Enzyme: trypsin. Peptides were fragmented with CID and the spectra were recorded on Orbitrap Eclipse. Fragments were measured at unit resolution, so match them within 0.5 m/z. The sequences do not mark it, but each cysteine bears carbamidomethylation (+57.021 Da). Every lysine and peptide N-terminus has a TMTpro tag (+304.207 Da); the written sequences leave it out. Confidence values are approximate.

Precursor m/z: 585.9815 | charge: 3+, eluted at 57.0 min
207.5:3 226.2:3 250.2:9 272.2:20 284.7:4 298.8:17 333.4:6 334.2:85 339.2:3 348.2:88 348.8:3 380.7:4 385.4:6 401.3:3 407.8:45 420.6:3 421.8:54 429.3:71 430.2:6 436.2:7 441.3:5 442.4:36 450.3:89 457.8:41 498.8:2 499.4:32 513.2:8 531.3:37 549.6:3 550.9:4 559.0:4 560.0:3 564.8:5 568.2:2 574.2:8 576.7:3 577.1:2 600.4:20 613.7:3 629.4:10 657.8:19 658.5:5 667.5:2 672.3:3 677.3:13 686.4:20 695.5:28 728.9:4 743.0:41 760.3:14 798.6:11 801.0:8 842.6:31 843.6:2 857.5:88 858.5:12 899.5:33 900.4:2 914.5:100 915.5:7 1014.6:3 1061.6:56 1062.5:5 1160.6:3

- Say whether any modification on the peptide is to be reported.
  No, there is none to report.

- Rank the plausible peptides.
  HGPVFGPCSQLPR [almost certain, 99%]

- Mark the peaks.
  y8 (914.5), b6(2+) (450.3), b4(2+) (348.2), y7 (857.5), y7(2+) (429.3), y9 (1061.6), b5(2+) (421.8), y8(2+) (457.8), b11(2+) (743.0), y9(2+) (531.3), b1 (442.4), b6 (899.5), b5 (842.6), b4 (695.5), b10(2+) (686.4), y5 (600.4), y2 (272.2), y12(2+) (657.8), b3(2+) (298.8), y6 (760.3), y7 M+1 (858.5), y11(2+) (629.4), b2(2+) (250.2), y4 (513.2), y8 M+1 (915.5), y3 (385.4), y9 M+1 (1062.5), b6-18(2+) (441.3), y6(2+) (380.7), y10 (1160.6), b6 M+1 (900.4), b7(2+) (498.8), b5 M+1 (843.6), a4 (667.5)

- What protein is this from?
  Retinaldehyde-binding protein 1 (Rlbp1, Q9Z275), residues 30 to 42.

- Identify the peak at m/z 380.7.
  The identity of the m/z 380.7 peak is y6(2+): the last 6 residues (CSQLPR), charge 2+.